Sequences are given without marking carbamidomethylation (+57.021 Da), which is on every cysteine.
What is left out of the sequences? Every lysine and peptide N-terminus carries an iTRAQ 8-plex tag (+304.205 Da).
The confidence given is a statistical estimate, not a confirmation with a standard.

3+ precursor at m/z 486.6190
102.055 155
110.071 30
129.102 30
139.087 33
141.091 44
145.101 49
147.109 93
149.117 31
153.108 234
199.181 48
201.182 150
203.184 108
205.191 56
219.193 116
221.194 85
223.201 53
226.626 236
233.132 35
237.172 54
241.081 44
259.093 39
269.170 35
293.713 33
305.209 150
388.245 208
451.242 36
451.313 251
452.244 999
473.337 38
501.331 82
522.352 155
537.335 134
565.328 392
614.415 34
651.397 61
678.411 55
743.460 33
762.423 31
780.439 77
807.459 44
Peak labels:
y1	451.313
y2	522.352
y3	651.397
y4	780.439
b1	452.244
b2	565.328
b3	678.411
b4	807.459
y4-H2O	762.423
b2-CH4SO	501.331
b3-CH4SO	614.415
b4-CH4SO	743.460
a2	537.335
internal EE-H2O	241.081
internal EE	259.093
E immonium	102.055
tag ion	305.209
First choice: M[Oxidation]IIEEAK (99%)
Modifications: oxidation on M1
Formula: C50[13C]14H112N14[15N]2O19S
Theoretical neutral mass: 1456.8421 Da
Share of listed intensity explained: 60%
Backbone bonds with an ion: 6 of 6
Protein: T-complex protein 1 subunit epsilon (CCT5, A0A452F3U3)
Organism: Capra hircus
Measured neutral mass: 1456.835 Da
Order not shown by the fragments: none

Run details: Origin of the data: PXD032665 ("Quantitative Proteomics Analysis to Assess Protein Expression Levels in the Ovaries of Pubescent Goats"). Sample species: Capra hircus. Conditions of this sample: strain: Anhui white goat; material: ovary; itraq mix: prepubertal and pubertal ovaries. Peptides were produced with trypsin as the protease. The measurements were made on Q Exactive HF.